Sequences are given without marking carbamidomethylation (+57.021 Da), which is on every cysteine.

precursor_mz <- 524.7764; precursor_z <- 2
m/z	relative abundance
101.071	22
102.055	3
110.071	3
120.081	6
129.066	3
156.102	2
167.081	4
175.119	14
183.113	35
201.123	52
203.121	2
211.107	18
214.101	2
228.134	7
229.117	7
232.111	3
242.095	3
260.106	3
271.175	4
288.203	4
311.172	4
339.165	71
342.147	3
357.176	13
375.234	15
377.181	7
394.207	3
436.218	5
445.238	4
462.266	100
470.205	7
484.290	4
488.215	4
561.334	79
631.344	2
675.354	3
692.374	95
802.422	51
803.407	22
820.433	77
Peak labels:
y1: 175.119
y2: 288.203
y3: 375.234
y4: 462.266
y5: 561.334
y6: 692.374
y7: 820.433
b2: 229.117
b3: 357.176
b4: 488.215
y2-NH3: 271.175
y4-NH3: 445.238
y6-NH3: 675.354
y7-H2O: 802.422
y7-NH3: 803.407
b2-H2O: 211.107
b3-H2O: 339.165
b4-H2O: 470.205
a1: 102.055
a2: 201.123
int VQ: 228.134
int QM-CO: 232.111
int QM: 260.106
Q immonium: 101.071
Putative IDs: {"EVQMVSSLR": 0.99}
Chemical formula: C43H77N13O15S | Mass error: -0.0 ppm | Explained intensity: 89% | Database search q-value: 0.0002 | Measured neutral mass: 1047.538 Da

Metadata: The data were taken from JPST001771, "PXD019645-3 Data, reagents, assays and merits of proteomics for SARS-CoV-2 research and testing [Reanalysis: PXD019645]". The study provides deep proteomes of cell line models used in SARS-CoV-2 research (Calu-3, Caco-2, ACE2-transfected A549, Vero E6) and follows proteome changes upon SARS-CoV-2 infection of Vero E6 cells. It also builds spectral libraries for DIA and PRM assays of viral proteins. Proteolytic enzyme: trypsin. Measurements were performed with Orbitrap Fusion Lumos as the instrument.